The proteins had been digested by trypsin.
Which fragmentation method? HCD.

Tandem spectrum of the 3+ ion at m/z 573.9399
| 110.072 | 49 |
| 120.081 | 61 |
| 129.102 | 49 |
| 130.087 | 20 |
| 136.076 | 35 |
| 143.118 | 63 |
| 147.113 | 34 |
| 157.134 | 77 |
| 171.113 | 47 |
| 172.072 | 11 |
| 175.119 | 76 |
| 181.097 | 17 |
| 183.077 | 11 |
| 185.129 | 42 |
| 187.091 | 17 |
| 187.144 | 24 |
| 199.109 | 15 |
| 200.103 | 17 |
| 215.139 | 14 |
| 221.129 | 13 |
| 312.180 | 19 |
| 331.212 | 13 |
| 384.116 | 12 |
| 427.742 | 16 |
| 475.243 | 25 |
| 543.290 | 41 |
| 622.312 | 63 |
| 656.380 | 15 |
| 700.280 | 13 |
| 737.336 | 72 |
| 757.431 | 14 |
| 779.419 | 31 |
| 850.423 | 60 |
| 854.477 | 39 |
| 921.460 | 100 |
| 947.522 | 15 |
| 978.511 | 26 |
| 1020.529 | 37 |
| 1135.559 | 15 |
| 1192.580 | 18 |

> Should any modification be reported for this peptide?
No reportable modification.

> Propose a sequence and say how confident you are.
IADGGNGDVALDFYHR
Assignment confidence: 99%

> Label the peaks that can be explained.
{"921.460": "y7", "157.134": "a2", "175.119": "y1", "737.336": "y5", "143.118": "internal-VA-CO", "622.312": "y4", "120.081": "F immonium", "850.423": "y6", "110.072": "H immonium", "171.113": "internal-VA", "185.129": "b2", "1020.529": "y8", "136.076": "Y immonium", "475.243": "y3", "312.180": "y2", "1192.580": "y10", "1135.559": "y9", "172.072": "internal-GN"}

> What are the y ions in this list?
y1, y2, y3, y4, y5, y6, y7, y8, y9 and y10.

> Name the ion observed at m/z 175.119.
The identity of the m/z 175.119 peak is y1: the last residue (R), charge 1+.

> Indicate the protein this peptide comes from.
4-hydroxy-7-methoxy-3-oxo-3,4-dihydro-2H-1,4-benzoxazin-2-yl glucosidebeta-D-glucosidase (CFC21_066397, A0A9R1KMG8), residues 86 to 101 (shared; other genes: 2).

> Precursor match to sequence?
Theoretical m/z = 573.9410, thus error = -2.0 ppm.